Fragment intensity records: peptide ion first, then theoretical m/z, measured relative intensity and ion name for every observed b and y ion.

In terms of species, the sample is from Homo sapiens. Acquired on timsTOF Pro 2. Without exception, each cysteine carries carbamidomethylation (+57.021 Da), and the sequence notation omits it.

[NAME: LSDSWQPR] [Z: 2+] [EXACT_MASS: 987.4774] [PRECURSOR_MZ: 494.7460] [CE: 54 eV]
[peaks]
175.119;100 = y1
272.172;45 = y2
316.150;45 = b3
400.230;13 = y3
586.310;33 = y4
589.262;30 = b5
673.342;79 = y5
788.369;33 = y6
875.401;84 = y7

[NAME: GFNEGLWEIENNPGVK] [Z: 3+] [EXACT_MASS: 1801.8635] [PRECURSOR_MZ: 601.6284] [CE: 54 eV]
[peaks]
246.181;60 = y2
303.203;79 = y3
400.255;95 = y4
448.183;28 = b4
505.204;28 = b5
514.298;25 = y5
618.288;32 = b6
628.341;24 = y6
757.384;100 = y7
804.367;5 = b7
870.468;19 = y8
933.410;30 = b8
999.511;36 = y9
1175.537;4 = b10
1185.590;18 = y10
1298.674;26 = y11